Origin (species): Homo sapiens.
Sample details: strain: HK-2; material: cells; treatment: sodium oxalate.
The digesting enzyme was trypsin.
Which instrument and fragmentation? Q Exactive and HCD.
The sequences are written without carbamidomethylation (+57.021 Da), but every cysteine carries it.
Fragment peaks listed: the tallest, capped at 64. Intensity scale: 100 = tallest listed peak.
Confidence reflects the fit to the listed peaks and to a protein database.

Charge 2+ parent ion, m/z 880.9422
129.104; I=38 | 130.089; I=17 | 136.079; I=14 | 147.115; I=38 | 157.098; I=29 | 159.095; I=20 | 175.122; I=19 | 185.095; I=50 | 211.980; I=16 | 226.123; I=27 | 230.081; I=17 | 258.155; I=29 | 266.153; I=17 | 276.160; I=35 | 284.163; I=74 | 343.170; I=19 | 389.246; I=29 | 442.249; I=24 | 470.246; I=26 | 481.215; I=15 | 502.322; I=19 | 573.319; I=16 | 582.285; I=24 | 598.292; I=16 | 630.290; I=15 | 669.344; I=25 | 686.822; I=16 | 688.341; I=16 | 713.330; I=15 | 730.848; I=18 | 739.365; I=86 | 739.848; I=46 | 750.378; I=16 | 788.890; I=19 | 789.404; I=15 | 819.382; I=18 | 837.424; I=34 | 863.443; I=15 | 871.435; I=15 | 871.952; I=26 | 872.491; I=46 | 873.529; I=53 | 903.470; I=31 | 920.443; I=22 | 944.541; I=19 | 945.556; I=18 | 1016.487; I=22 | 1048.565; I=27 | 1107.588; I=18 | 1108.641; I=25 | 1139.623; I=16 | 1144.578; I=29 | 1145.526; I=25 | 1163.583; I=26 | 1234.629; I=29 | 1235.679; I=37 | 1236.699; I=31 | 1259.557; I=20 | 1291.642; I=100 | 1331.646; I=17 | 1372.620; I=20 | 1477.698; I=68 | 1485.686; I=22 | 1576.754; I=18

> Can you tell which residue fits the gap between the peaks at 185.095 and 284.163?
The difference is 99.068, which corresponds to valine (V), residue mass 99.068.

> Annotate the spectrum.
1291.64 [y11], 739.37 [y12(2+)], 284.16 [b3], 1477.70 [y12], 185.10 [b2], 147.12 [y1], 129.10 [y1-H2O], 276.16 [y2], 837.42 [y14(2+)], 157.10 [a2], 389.25 [y3], 1234.63 [y10], 470.25 [b4], 1163.58 [y9], 582.29 [y9(2+)], 442.25 [a4], 920.44 [y7], 1485.69 [b13], 1259.56 [b11], 1372.62 [b12], 159.10 [imm W], 502.32 [y4], 788.89 [y13(2+)], 730.85 [y12-NH3(2+)], 1576.75 [y13], 266.15 [b3-H2O], 130.09 [y1-NH3], 598.29 [b6], 686.82 [b12(2+)], 713.33 [b7]

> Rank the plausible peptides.
SPVWGADKCEELLEK [high]